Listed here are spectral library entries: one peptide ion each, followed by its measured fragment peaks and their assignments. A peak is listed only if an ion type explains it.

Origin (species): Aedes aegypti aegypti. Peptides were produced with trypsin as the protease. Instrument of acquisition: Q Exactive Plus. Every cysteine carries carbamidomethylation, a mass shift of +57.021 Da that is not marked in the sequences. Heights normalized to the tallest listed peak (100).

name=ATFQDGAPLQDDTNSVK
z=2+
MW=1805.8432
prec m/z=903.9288
   Ion m/z  Intensity assignment
  1116.552        100        y10
   120.081         30 immonium F
  1244.604         20        y12
  1359.632         18        y13
   276.134         17 internal FQ
   302.150         12     b3-H2O
   391.160         10 internal FQD
   244.092         10 internal QD
   778.355          9         y7
   545.233          9     b5-H2O
   906.412          9         y8
   548.304          8         y5
  1187.582          8        y11
  1099.529          8    y10-NH3
   663.333          8         y6
   558.778          8      y10++
   147.113          6         y1
   173.092          5         b2
   101.071          5 immonium Q
   691.304          5         b7
   673.292          5     b7-H2O
   563.247          5         b5
  1098.535          4    y10-H2O
  1470.650          4    y14-NH3
   129.102          4     y1-H2O
   372.151          4 internal QDGA
   602.259          4     b6-H2O
  1019.489          4         y9
   674.283          2     b7-NH3
   339.203          2 internal PLQ
   447.258          2         y4
   569.257          2 internal PLQDD
   221.129          2 internal TF-CO
   889.389          2     y8-NH3
   430.209          2     b4-H2O
   333.214          2         y3
   492.209          2 internal TFQD
   249.122          2 internal TF
$$$$
ID confidence: 99%

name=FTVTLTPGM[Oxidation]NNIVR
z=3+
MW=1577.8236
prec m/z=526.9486
   Ion m/z  Intensity assignment
   120.081        100 immonium F
   458.737         62       y8++
   852.467         48   y8-CH4SO
   426.738         40 y8-CH4SO++
   615.358         38         y5
   221.128         38         a2
   175.119         36         y1
   916.465         34         y8
   755.414         32   y7-CH4SO
   249.123         29         b2
   231.113         29     b2-H2O
   819.411         26         y7
   274.187         24         y2
   215.138         22 internal TL
   187.144         18 internal TL-CO
   201.123         17 internal TV
   173.128         16 internal TV-CO
   387.270         16         y3
   431.227         15     b4-H2O
   155.081         15 internal PG
   501.314         14         y4
   330.181         14     b3-H2O
   284.161         12 internal TVT-H2O
   698.392         11   y6-CH4SO
   183.113         11 internal TV-H2O
   450.224         10   y8-NH3++
   509.258         10       y9++
   762.393          9         y6
   316.186          8 internal TLT
   302.116          8 internal PGM[Oxidation]
   449.239          7         b4
   298.176          6 internal TLT-H2O
   645.360          5     b6-H2O
   500.255          5   y9-H2O++
   381.700          5       y6++
   197.128          5 internal TL-H2O
   598.331          5     y5-NH3
   302.169          5 internal TVT
   544.314          5     b5-H2O
   127.087          3 internal PG-CO
   415.256          3 internal TVTL
   477.265          3 y9-CH4SO++
$$$$
ID confidence: 99%

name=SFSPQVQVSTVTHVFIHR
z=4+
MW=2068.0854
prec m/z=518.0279
   Ion m/z  Intensity assignment
   207.113        100         a2
   226.118         52 internal PQ
   572.329         50         y4
   598.830         46      y10++
   671.397         41         y5
   909.505         41         y7
   808.456         35         y6
   175.119         33         y1
   101.071         32 immonium Q
   235.107         28         b2
   455.255         27       y7++
   110.072         27 immonium H
   120.081         26 immonium F
   703.882         25  y12-NH3++
   547.251         25         b5
   648.363         25      y11++
   228.134         18 internal QV
   183.113         17 internal TV-H2O
   404.731         16       y6++
   312.177         14         y2
   313.149         14 internal SPQ
   425.261         13         y3
   555.313         12       y9++
  1196.649         12        y10
   325.187         11 internal PQV
   200.139         11 internal QV-CO
   504.790         10       y8++
   453.246         10 internal PQVQ
   201.123         10 internal TV
  1008.573          9         y8
   185.092          9 internal SP
   338.181          8 internal VTH
   712.395          8      y12++
   239.113          8 internal TH
   173.128          7 internal TV-CO
   322.141          7         b3
   412.219          7 internal SPQV
   157.097          7 internal SP-CO
   295.142          7 internal SPQ-H2O
   762.423          7 y13++ isotope
   198.123          7 internal PQ-CO
   628.309          6     b6-H2O
   703.387          6  y12-H2O++
   761.927          6      y13++
   529.241          6     b5-H2O
   646.315          6         b6
   774.377          5         b7
$$$$
ID confidence: 99%